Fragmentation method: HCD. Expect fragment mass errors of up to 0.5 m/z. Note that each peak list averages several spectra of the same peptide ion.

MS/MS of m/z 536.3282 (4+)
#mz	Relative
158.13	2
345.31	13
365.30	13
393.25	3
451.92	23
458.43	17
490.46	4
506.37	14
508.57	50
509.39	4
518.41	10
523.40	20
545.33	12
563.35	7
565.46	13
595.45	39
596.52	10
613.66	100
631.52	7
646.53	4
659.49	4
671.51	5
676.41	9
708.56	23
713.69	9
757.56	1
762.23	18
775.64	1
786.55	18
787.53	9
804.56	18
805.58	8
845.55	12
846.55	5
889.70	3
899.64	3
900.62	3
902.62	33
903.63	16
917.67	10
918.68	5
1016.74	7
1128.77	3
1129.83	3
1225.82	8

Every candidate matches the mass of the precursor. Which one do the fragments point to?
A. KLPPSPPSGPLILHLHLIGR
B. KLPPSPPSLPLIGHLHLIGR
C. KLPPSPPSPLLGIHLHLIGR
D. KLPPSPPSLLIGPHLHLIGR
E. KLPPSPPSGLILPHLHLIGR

Pick B, KLPPSPPSLPLIGHLHLIGR.

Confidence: 0.99
Peaks accounted for:
345.31 → y3
458.43 → y4
595.45 → y5
708.56 → y6
845.55 → y7
902.62 → y8
451.92 → y8^2+
1128.77 → y10
1225.82 → y11
613.66 → y11^2+
713.69 → y13^2+
762.23 → y14^2+
523.40 → b5
804.56 → b8
917.67 → b9
506.37 → b5-17
786.55 → b8-18
889.70 → a9
596.52 → y5 iso1
805.58 → b8 iso1
846.55 → y7 iso1
903.63 → y8 iso1
918.68 → b9 iso1